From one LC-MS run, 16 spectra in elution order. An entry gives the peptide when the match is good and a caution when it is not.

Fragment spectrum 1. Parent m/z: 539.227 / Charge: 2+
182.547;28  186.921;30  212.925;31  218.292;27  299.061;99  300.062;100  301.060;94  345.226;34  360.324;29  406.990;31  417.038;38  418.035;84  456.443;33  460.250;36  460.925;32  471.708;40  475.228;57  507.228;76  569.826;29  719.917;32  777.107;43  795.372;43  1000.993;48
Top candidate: AM(ox)DM(ox)HDLGR (probable)
PTMs: oxidation on M2 and oxidation on M4; Chemical formula: C41H68N14O16S2; Monoisotopic mass: 1076.4379 Da; Species: Chlorobaculum tepidum; Order taken from the database: A1-H5, L7-R9
Peak identities: 345.226 [y3] | 460.250 [y4] | 507.228 [precursor-CH4SO(2+)] | 795.372 [y7-CH4SO]

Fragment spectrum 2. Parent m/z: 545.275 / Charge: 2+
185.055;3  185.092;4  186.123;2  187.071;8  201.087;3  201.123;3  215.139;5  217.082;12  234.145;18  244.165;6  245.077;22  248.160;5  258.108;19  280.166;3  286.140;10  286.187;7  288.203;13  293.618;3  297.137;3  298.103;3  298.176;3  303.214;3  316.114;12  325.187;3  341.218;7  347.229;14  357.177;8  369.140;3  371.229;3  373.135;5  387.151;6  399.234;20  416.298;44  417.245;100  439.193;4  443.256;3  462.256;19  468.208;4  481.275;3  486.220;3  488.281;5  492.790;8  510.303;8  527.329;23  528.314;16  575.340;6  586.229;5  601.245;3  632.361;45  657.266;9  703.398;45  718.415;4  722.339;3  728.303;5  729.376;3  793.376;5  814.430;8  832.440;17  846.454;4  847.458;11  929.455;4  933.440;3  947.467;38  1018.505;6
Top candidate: AADEAGIDLSK (confident)
PTMs: none; Chemical formula: C45H76N12O19; Monoisotopic mass: 1088.5350 Da; Species: Chlorobaculum tepidum; Order taken from the database: S10-K11
Peak identities: 234.145 [y2] | 258.108 [b3] | 286.140 [internal GID] | 298.103 [internal ADE-H2O] | 316.114 [internal ADE] | 347.229 [y3] | 357.177 [internal AGID] | 369.140 [b4-H2O] | 373.135 [internal DEAG] | 387.151 [b4] | 462.256 [y4] | 575.340 [y5] | 632.361 [y6] | 703.398 [y7] | 814.430 [y8-H2O] | 832.440 [y8] | 929.455 [y9-H2O] | 947.467 [y9] | 1018.505 [y10]
Probably mixed in: THEAM(ox)AALAETM(ox)TPK (3+), giving 244.165 [y2] | 439.193 [b4] | 586.229 [b5] | 657.266 [b6] | 722.339 [y6] | 728.303 [b7] | 793.376 [y7]

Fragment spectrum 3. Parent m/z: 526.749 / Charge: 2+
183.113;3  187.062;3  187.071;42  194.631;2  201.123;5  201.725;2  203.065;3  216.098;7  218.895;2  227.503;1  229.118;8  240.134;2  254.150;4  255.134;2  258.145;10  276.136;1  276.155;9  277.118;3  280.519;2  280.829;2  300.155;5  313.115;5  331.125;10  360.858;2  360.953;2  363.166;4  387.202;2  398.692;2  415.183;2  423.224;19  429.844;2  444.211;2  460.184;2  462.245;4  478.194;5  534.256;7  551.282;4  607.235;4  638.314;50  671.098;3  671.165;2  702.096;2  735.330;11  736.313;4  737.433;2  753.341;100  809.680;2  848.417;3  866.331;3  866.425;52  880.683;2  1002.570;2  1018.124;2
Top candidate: DALDSQFEK (confident)
PTMs: none; Chemical formula: C45H69N11O18; Monoisotopic mass: 1051.4822 Da; Species: Chlorobaculum tepidum; Order taken from the database: D1-A2, E8-K9
Peak identities: 187.071 [b2] | 201.123 [internal LD-CO] | 203.065 [internal DS] | 216.098 [internal SQ] | 229.118 [internal LD] | 258.145 [y2-H2O] | 276.136 [internal QF] | 276.155 [y2] | 277.118 [internal FE] | 300.155 [b3] | 313.115 [internal DSQ-H2O] | 331.125 [internal DSQ] | 363.166 [internal SQF] | 415.183 [b4] | 423.224 [y3] | 444.211 [internal LDSQ] | 478.194 [internal DSQF] | 534.256 [y4-NH3] | 551.282 [y4] | 638.314 [y5] | 735.330 [y6-H2O] | 736.313 [y6-NH3] | 753.341 [y6] | 848.417 [y7-H2O] | 866.425 [y7]

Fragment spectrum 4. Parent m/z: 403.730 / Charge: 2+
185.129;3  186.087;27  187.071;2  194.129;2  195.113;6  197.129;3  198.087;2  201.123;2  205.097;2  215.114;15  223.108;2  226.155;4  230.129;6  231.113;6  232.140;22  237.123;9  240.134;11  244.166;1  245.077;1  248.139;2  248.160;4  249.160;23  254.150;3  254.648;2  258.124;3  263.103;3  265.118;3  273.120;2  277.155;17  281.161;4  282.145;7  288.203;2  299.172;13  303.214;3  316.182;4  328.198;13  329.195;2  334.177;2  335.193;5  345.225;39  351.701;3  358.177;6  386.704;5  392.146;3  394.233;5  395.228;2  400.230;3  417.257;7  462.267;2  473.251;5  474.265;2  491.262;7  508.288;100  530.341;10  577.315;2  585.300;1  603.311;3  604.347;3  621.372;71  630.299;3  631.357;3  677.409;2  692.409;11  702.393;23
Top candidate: NALYLGR (confident)
PTMs: none; Chemical formula: C36H59N11O10; Monoisotopic mass: 805.4446 Da; Species: Chlorobaculum tepidum; Order taken from the database: G6-R7
Peak identities: 185.129 [internal AL] | 186.087 [b2] | 215.114 [y2-NH3] | 232.140 [y2] | 249.160 [internal LY-CO] | 254.648 [y4(2+)] | 277.155 [internal LY] | 281.161 [b3-H2O] | 282.145 [b3-NH3] | 299.172 [b3] | 328.198 [y3-NH3] | 334.177 [internal YLG] | 345.225 [y3] | 491.262 [y4-NH3] | 508.288 [y4] | 604.347 [y5-NH3] | 621.372 [y5] | 692.409 [y6]

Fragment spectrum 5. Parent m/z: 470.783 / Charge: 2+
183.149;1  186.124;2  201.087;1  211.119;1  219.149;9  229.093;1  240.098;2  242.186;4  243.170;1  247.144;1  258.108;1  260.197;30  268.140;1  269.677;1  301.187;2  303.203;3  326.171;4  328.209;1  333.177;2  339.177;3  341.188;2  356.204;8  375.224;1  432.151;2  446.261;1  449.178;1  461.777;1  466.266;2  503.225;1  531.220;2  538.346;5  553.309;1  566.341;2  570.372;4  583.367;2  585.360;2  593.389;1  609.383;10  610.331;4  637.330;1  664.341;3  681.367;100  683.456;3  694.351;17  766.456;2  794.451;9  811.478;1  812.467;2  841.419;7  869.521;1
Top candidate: NLPEKAIR (possible)
Peak identities: 461.777 [precursor-H2O(2+)] | 766.456 [b7]
Probably mixed in: VFGGNYGVK (2+), giving 247.144 [b2] | 303.203 [y3] | 466.266 [y4] | 637.330 [y6] | 694.351 [y7] | 841.419 [y8]

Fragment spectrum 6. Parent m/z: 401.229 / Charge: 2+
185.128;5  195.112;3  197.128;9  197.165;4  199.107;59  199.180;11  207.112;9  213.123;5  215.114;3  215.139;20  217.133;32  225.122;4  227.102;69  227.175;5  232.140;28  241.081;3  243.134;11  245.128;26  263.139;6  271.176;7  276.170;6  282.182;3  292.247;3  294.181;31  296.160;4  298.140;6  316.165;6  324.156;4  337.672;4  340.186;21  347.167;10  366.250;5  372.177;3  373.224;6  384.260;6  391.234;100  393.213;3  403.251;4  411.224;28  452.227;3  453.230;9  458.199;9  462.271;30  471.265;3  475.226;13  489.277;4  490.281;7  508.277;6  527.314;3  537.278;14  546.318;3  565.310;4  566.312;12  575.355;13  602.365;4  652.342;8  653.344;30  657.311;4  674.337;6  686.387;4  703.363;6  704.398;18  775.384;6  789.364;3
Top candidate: PEIAPFK (confident)
PTMs: none; Chemical formula: C39H60N8O10; Monoisotopic mass: 800.4432 Da; Species: Chlorobaculum tepidum; Order taken from the database: F6-K7
Peak identities: 185.128 [internal IA] | 199.107 [a2] | 215.139 [internal EI-CO] | 217.133 [internal PF-CO] | 225.122 [internal EI-H2O] | 227.102 [b2] | 243.134 [internal EI] | 245.128 [internal PF] | 276.170 [y2-H2O] | 282.182 [internal IAP] | 294.181 [y2] | 316.165 [internal APF] | 340.186 [b3] | 373.224 [y3-H2O] | 391.234 [y3] | 393.213 [b4-H2O] | 411.224 [b4] | 462.271 [y4] | 508.277 [b5] | 575.355 [y5] | 686.387 [y6-H2O] | 704.398 [y6]

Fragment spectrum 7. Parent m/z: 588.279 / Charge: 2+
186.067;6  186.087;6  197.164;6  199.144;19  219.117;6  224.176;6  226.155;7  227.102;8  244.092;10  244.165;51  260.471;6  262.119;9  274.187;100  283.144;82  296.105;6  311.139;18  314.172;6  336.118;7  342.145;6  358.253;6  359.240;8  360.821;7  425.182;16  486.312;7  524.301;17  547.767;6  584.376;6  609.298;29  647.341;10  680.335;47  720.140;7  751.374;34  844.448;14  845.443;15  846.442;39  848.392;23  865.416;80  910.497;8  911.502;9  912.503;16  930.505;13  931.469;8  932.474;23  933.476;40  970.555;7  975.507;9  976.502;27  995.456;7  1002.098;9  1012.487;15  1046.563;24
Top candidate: YFNAAGYDVR (confident)
PTMs: none; Chemical formula: C54H74N14O16; Monoisotopic mass: 1174.5407 Da; Species: Chlorobaculum tepidum; Order taken from the database: G6-D8, V9-R10
Peak identities: 186.087 [internal NA] | 262.119 [internal FN] | 274.187 [y2] | 283.144 [a2] | 311.139 [b2] | 336.118 [internal GYD] | 425.182 [b3] | 609.298 [y5] | 680.335 [y6] | 751.374 [y7] | 848.392 [y8-NH3] | 865.416 [y8] | 995.456 [y9-NH3] | 1012.487 [y9]

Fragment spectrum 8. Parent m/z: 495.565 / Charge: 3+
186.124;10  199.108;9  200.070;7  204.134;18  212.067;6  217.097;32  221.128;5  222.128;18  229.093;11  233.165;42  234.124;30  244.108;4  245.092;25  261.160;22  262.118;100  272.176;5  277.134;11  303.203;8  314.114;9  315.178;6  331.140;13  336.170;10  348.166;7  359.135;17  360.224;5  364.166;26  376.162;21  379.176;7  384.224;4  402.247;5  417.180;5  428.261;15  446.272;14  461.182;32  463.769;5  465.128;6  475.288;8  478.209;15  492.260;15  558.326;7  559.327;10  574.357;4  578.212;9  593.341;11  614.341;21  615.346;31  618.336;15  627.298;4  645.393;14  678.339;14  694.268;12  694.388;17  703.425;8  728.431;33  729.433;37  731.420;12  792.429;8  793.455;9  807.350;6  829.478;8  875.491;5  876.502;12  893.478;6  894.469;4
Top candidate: KDDDGYIWIM(ox)GR (probable)
PTMs: oxidation on M10; Chemical formula: C65H97N17O21S; Monoisotopic mass: 1483.6766 Da; Species: Chlorobaculum tepidum; Order taken from the database: K1-Y6, M10-R12
Peak identities: 315.178 [y3-CH4SO] | 379.176 [y3] | 428.261 [y4-CH4SO] | 492.260 [y4] | 614.341 [y5-CH4SO] | 678.339 [y5] | 694.268 [b6] | 807.350 [b7]

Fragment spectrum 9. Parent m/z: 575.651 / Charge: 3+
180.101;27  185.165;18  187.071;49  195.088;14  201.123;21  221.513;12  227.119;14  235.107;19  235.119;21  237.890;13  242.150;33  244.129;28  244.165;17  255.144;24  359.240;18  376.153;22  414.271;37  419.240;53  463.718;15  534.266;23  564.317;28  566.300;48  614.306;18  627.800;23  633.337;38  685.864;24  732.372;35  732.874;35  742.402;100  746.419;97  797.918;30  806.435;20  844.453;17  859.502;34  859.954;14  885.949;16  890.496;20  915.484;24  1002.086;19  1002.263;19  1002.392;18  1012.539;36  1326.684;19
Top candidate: LQIQDAIRNAQDALR (probable)
PTMs: none; Chemical formula: C72H125N25O24; Monoisotopic mass: 1723.9329 Da; Species: Chlorobaculum tepidum; Order taken from the database: Q4-D5, A6-D12, A13-R15
Peak identities: 242.150 [b2] | 359.240 [y3] | 564.317 [y10(2+)] | 685.864 [y12(2+)] | 742.402 [y13(2+)] | 797.918 [y14-NH3(2+)] | 806.435 [y14(2+)]
Probably mixed in: GESGVVIGHHGGSEHIIVDFPR (4+), giving 187.071 [b2] | 419.240 [y3] | 534.266 [y4] | 633.337 [y5] | 746.419 [y6] | 859.502 [y7] | 1326.684 [y12]

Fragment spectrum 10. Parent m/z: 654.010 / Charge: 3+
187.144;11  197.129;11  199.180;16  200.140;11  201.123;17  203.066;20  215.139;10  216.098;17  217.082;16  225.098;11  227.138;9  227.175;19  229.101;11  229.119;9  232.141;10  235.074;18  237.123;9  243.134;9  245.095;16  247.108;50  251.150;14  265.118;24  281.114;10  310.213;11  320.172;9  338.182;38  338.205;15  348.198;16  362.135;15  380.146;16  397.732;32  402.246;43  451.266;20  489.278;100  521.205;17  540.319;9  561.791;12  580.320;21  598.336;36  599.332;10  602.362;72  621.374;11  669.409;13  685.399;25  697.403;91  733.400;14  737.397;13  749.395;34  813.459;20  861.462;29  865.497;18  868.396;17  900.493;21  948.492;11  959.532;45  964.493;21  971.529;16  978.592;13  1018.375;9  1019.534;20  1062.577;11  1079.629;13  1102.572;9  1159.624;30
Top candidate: VTHLFVPM(ox)ASGAMISGIGR (confident)
PTMs: oxidation on M8; Chemical formula: C86H142N24O24S2; Monoisotopic mass: 1959.0070 Da; Species: Chlorobaculum tepidum; Order taken from the database: V1-T2, G11-A12, G16-I17, G18-R19
Peak identities: 197.129 [internal VP] | 201.123 [b2] | 216.098 [internal ASG] | 232.141 [y2] | 245.095 [internal PM(ox)] | 251.150 [internal HL] | 320.172 [b3-H2O] | 338.182 [b3] | 397.732 [b7(2+)] | 402.246 [y4] | 451.266 [b4] | 489.278 [y5] | 580.320 [b5-H2O] | 598.336 [b5] | 602.362 [y6] | 669.409 [a6] | 697.403 [b6] | 733.400 [y7] | 861.462 [y9] | 948.492 [y10] | 1019.534 [y11] | 1102.572 [y12-CH4SO]

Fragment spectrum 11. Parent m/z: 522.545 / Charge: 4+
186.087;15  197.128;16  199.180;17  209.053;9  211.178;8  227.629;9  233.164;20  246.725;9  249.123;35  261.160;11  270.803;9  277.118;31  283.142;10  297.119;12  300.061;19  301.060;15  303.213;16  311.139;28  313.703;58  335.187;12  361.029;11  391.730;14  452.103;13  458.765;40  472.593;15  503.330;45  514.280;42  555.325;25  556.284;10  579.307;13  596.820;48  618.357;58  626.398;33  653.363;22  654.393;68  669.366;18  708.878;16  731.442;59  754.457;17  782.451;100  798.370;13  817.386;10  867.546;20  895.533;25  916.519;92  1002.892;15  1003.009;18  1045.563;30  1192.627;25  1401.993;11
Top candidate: LLRDGVQIFEGQLDSLKR (confident)
PTMs: none; Chemical formula: C92H155N27O28; Monoisotopic mass: 2086.1535 Da; Species: Chlorobaculum tepidum; Order taken from the database: L1-G5, G11-Q12, S15-L16, K17-R18
Peak identities: 186.087 [internal GQ] | 199.180 [a2] | 233.164 [internal IF-CO] | 249.123 [internal FE-CO] | 261.160 [internal IF] | 277.118 [internal FE] | 303.213 [y2] | 391.730 [b7(2+)] | 458.765 [y8(2+)] | 503.330 [y4] | 514.280 [y9-H2O(2+)] | 555.325 [b5] | 596.820 [y10(2+)] | 618.357 [y5] | 626.398 [a6] | 653.363 [y11(2+)] | 654.393 [b6] | 708.878 [y12-NH3(2+)] | 731.442 [y6] | 754.457 [a7] | 782.451 [b7] | 867.546 [a8] | 895.533 [b8] | 916.519 [y8] | 1045.563 [y9] | 1192.627 [y10]

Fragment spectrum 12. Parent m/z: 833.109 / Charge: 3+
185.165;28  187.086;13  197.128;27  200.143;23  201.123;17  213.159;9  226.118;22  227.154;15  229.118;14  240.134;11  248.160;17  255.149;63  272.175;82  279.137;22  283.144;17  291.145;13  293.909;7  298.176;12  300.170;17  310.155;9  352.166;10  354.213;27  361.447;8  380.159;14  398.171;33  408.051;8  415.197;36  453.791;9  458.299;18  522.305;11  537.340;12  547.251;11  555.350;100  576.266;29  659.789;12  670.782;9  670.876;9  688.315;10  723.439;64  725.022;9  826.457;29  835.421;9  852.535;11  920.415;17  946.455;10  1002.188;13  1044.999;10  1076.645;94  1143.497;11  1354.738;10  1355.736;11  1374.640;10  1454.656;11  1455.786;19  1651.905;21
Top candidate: WLDLGGGFPVTYDPQKPAPPITK (probable)
PTMs: none; Chemical formula: C119H177N27O32; Monoisotopic mass: 2496.3053 Da; Species: Chlorobaculum tepidum; Order taken from the database: W1-L2, L4-F8, P9-V10, Y12-D13, P14-K16, P17-A18, P20-I21, T22-K23
Peak identities: 197.128 [internal PV] | 201.123 [internal VT] | 226.118 [internal PQ] | 229.118 [internal LD] | 248.160 [y2] | 272.175 [a2] | 298.176 [internal PVT] | 300.170 [b2] | 354.213 [internal PQK] | 415.197 [b3] | 458.299 [y4] | 522.305 [internal PQKPA] | 537.340 [y5-H2O] | 555.350 [y5] | 576.266 [internal PVTYD] | 723.439 [y7] | 826.457 [y15(2+)] | 1076.645 [y10] | 1354.738 [y12] | 1355.736 [y12+i] | 1455.786 [y13] | 1651.905 [y15]

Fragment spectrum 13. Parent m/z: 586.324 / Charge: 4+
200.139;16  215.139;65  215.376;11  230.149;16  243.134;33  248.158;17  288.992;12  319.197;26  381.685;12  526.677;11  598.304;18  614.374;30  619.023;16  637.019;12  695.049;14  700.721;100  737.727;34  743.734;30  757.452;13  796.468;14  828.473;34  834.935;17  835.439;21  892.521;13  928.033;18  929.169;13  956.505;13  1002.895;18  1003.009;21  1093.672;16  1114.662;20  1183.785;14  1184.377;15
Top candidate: IEGGMAKEDAILAAVRDGIIATK (probable)
PTMs: none; Chemical formula: C101H176N28O33S; Monoisotopic mass: 2341.2675 Da; Species: Chlorobaculum tepidum; Order taken from the database: G3-M5, E8-I11, A13-I20, T22-K23
Peak identities: 200.139 [internal AK] | 215.139 [a2] | 230.149 [y2-H2O] | 243.134 [b2] | 248.158 [y2] | 319.197 [y3] | 614.374 [y12(2+)] | 619.023 [y18(3+)] | 700.721 [y21(3+)] | 743.734 [y22(3+)] | 828.473 [y16(2+)] | 892.521 [y17(2+)] | 928.033 [y18(2+)] | 1114.662 [y11]

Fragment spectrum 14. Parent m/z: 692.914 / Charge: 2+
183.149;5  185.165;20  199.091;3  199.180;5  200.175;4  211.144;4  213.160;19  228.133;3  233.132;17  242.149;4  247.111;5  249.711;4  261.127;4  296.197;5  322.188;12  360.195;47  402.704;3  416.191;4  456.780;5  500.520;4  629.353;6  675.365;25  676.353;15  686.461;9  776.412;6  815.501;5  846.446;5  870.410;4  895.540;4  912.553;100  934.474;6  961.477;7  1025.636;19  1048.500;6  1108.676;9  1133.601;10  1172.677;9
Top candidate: IVM(ox)LPETIALLR (probable)
PTMs: oxidation on M3; Chemical formula: C63H113N15O17S; Monoisotopic mass: 1383.8160 Da; Species: Chlorobaculum tepidum; Order taken from the database: I1-V2, T7-R12
Peak identities: 183.149 [internal LP-CO] | 185.165 [a2] | 211.144 [internal LP] | 213.160 [b2] | 233.132 [internal M(ox)L-CO] | 247.111 [internal VM(ox)] | 261.127 [internal M(ox)L] | 296.197 [b3-CH4SO] | 360.195 [b3] | 456.780 [y8(2+)] | 686.461 [y6] | 815.501 [y7] | 912.553 [y8] | 1025.636 [y9] | 1108.676 [y10-CH4SO] | 1172.677 [y10]

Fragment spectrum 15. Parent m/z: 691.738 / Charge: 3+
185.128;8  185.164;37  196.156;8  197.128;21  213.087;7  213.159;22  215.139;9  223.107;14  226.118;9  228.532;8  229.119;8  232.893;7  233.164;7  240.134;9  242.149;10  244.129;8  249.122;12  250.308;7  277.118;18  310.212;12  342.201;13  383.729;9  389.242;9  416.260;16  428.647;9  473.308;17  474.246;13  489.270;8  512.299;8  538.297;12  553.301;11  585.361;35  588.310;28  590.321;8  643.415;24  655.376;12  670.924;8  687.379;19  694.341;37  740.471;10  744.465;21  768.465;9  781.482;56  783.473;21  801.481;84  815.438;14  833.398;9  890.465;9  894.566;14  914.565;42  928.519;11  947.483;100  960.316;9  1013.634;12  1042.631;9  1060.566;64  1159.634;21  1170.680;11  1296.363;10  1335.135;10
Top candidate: KTTAEYPVGIVLGTGLGGLVK (probable)
PTMs: none; Chemical formula: C95H161N23O28; Monoisotopic mass: 2072.1881 Da; Species: Chlorobaculum tepidum; Order taken from the database: K1-Y6, P7-V8, G15-L16, G17-K21
Peak identities: 197.128 [internal PV] | 473.308 [y5] | 474.246 [b9(2+)] | 643.415 [y7] | 694.341 [b6] | 744.465 [y8] | 783.473 [y9-H2O] | 801.481 [y9] | 890.465 [b8] | 914.565 [y10] | 947.483 [b9] | 1013.634 [y11] | 1060.566 [b10] | 1159.634 [b11]
Probably mixed in: LVEFLPVPVIEK (2+), giving 213.159 [b2] | 342.201 [b3] | 389.242 [y3] | 489.270 [b4] | 585.361 [y5] | 781.482 [y7] | 894.566 [y8] | 1170.680 [y10]

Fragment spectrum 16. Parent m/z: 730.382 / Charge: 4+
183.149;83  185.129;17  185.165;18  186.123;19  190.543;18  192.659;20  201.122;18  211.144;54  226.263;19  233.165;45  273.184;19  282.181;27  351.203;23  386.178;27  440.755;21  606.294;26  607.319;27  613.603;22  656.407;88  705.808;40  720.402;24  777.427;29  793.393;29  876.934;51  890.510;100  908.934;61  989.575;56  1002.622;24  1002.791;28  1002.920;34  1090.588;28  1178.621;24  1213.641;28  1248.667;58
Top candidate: AGLLHDIGLVLPETEM(ox)PHALAGMEFLK (likely) / AGLLHDIGLVLPETEMPHALAGM(ox)EFLK (unlikely)
Species: Chlorobaculum tepidum
Peak identities (top candidate): 606.294 [y16(3+)] | 607.319 [b6] | 720.402 [b7] | 777.427 [b8] | 876.934 [y16-CH4SO(2+)] | 890.510 [b9] | 908.934 [y16(2+)] | 989.575 [b10] | 1213.641 [y11]

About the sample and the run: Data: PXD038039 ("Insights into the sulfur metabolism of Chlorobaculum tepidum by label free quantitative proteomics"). Source species: Chlorobaculum tepidum TLS. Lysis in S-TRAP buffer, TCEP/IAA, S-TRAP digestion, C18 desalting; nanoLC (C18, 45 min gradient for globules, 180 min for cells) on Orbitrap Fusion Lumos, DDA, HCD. The sample: material: whole cell lysate; time: 40 hours post incubation. The proteins were cleaved with trypsin. How were the ions fragmented? By HCD.